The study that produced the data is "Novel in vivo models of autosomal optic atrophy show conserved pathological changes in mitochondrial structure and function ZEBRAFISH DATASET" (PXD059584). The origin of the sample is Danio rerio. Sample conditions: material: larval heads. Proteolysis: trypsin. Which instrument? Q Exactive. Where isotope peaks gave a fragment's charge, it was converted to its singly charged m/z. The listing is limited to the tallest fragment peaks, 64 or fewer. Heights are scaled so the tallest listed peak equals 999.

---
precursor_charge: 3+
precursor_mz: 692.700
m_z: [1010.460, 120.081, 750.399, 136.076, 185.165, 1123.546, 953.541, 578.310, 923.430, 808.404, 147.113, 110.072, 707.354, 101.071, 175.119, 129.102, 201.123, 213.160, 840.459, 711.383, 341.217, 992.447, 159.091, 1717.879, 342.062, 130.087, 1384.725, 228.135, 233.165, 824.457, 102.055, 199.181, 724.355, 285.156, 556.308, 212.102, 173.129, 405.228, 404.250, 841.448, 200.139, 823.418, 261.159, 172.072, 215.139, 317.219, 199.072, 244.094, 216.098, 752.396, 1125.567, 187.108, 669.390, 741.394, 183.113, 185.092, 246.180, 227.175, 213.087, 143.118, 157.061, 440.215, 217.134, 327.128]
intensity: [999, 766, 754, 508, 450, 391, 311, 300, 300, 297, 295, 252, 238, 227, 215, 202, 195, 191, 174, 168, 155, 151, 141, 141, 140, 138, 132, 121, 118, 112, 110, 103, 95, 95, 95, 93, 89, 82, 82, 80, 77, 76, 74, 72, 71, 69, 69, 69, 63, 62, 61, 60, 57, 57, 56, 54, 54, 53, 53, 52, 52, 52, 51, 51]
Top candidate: LVQSQLGNILSDTESSSAVK
Estimated probability: 0.99
Other candidates: none in contention
Mods: none | Chemical formula: C87H150N24O34 | Theoretical neutral mass: 2075.0746 Da | Intensity explained: 57% | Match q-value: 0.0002 | Protein match: Si:ch211-105c13.3 (si:ch211-105c13.3, E7FAE7) | Location: 30-49 | Measured neutral mass: 2075.078 Da
Ions assigned: 101.07: Q immonium, 102.06: E immonium, 129.10: y1-H2O, 130.09: y1-NH3, 147.11: y1, 172.07: int(GN), 173.13: int(LS-CO), 183.11: int(LS-H2O), 185.17: a2, 199.18: int(IL-CO), 200.14: int(VQ-CO), 201.12: int(LS), 213.16: b2, 216.10: int(QS), 227.18: int(IL), 228.14: int(VQ), 246.18: y2, 285.16: int(LGN), 317.22: y3, 341.22: b3, 404.25: y4, 556.31: b5, 578.31: y6, 669.39: b6, 707.35: y7, 808.40: y8, 840.46: b8, 923.43: y9, 953.54: b9, 992.45: y10-H2O, 1010.46: y10, 1123.55: y11